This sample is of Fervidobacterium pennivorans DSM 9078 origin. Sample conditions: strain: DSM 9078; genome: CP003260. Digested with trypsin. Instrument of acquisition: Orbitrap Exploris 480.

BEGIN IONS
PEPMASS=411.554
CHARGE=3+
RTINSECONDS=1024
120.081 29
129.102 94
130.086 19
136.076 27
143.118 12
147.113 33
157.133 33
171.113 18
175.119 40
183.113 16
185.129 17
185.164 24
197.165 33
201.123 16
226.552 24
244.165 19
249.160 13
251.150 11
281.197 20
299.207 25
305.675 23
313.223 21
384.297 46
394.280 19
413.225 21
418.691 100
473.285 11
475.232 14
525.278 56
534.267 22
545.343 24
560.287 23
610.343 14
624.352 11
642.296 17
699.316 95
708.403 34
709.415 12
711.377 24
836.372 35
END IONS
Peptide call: LAVIHGGGDTHR (secure, 99%)
Modifications: none | Molecular formula: C52H85N19O16 | Theoretical neutral mass: 1231.6422 Da | Backbone bonds with an ion: 8 of 11 | Source protein: nicotinate-nucleotide diphosphorylase (carboxylating) (Ferpe_1740, H9UE50) | Protein positions: 137-148 | Organism: Fervidobacterium pennivorans | Stretches of unproven order: G7-D9, T10-H11
Matched peaks:
a2	157.133
y1	175.119
b2	185.129
y3	413.225
y8^2+	418.691
y9^2+	475.232
y11^2+	560.287
y6	642.296
y7	699.316
y8	836.372